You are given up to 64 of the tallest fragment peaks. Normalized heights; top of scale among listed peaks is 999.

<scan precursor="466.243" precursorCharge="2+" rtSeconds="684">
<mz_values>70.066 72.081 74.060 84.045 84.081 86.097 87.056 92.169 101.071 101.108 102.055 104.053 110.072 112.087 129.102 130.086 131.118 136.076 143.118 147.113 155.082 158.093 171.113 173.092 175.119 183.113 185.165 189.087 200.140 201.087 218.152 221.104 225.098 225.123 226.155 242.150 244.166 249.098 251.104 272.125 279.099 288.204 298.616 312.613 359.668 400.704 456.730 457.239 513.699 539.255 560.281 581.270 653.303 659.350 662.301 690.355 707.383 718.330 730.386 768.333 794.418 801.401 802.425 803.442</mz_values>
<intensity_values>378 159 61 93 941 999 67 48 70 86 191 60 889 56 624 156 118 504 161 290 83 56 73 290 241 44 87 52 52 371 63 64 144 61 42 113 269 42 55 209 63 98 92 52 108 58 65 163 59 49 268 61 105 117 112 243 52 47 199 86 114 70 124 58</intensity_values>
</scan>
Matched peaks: Q-NH3 immonium (84.045) | L/I immonium (86.097) | Q immonium (101.071) | H immonium (110.072) | R-NH3 immonium (112.087) | Y immonium (136.076) | y1-NH3 (158.093) | y1 (175.119) | b2 (225.098) | p-H2O^2 (457.239) | y5-NH3 (690.355) | y5 (707.383) | y6 (794.418)
Top candidate: HSQQLYR
P(correct): 90%
Close rivals: none close
Mods: none; Share of listed intensity explained: 33%; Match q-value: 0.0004; Source protein: Protein EFR3 homolog B (Efr3b, Q6ZQ18); Organism: Mus musculus; Order not shown by the fragments: Q3-Y6

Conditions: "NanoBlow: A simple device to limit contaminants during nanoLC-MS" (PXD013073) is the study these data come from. The biological material was derived from Mus musculus. Recorded for this sample: material: brain tryptic digest; dose: 100 ng peptide injected. Proteins were proteolysed with trypsin. Recorded with HCD fragmentation (instrument: Q Exactive).